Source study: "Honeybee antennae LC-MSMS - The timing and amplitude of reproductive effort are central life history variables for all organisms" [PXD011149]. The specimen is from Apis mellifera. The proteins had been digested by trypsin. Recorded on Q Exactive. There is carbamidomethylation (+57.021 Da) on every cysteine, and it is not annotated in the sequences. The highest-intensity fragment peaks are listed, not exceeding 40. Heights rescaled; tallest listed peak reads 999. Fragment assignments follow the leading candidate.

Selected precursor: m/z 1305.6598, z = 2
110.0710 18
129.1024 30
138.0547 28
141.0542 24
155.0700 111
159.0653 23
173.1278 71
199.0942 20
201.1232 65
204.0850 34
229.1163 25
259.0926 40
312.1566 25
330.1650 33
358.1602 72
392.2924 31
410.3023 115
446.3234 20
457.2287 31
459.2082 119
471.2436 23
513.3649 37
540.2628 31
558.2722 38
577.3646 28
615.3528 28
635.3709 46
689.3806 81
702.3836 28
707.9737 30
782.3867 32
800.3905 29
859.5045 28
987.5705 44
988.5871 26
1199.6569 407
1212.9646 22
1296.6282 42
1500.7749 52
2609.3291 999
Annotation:
- y(1)-H2O, 129.1024
- a(2), 173.1278
- b(2), 201.1232
- b(3)-H2O, 312.1566
- b(3), 330.1650
- internal-VEE, 358.1602
- internal-VEEV, 457.2287
- b(4), 459.2082
- internal-EEVL, 471.2436
- b(5)-H2O, 540.2628
- b(5), 558.2722
- y(6), 689.3806
- b(7)-H2O, 782.3867
- b(7), 800.3905
- y(8), 859.5045
- y(9), 987.5705
- y(11), 1199.6569
- b(11), 1296.6282
- y(14), 1500.7749
Peptide call: TVEEVLEYFSVDPDKGLSIDQVK, 0.99
PTMs: none | Molecular formula: C117H184N26O41 | Intensity explained: 42% | Bonds covered: 11 of 22 | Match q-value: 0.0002 | Protein match: Calcium-transporting ATPase (410371, A0A7M7GXB9) | Precursor neutral mass: 2609.305 Da | Order taken from the database: T1-V2, L6-E7, Y8-F9, S10-V11, P13-D14, G16-L17, S18-K23